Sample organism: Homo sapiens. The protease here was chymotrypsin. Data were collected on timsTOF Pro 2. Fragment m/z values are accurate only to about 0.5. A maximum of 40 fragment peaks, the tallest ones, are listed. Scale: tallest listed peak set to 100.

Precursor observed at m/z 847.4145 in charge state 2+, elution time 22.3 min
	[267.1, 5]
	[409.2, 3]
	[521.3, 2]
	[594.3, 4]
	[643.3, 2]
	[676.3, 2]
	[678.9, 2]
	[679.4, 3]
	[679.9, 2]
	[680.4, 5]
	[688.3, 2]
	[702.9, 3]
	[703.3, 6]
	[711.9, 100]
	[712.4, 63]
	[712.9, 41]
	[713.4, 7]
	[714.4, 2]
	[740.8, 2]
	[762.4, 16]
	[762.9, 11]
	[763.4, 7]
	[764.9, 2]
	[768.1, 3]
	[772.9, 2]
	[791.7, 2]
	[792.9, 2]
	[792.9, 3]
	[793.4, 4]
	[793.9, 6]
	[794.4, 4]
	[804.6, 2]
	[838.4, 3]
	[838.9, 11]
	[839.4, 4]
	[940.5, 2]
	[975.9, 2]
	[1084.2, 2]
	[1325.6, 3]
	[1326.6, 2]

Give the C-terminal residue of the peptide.
The residue is methionine (M).

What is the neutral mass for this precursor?
1692.814 Da, from (m/z − 1.00728) × 2.

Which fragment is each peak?
267.1 = y2 +TM[+15.9949]; 409.2 = y4 +AA; 594.3 = y6 +GQ; 1325.6 = y12; 711.9 = y13++ +P; 762.4 = y14++ +T; 702.9 = y13-H2O++; 838.4 = parent-H2O++; 1326.6 = y12 M+1

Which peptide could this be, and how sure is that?
1. GLTPPTTERFGQAATM[+15.9949] | 99%

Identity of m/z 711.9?
m/z 711.9 is due to y13++, that is, the last 13 residues (PPTTERFGQAATM), charge 2+.

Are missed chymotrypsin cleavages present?
Cleavage was missed after L2 and F10, for a total of 2.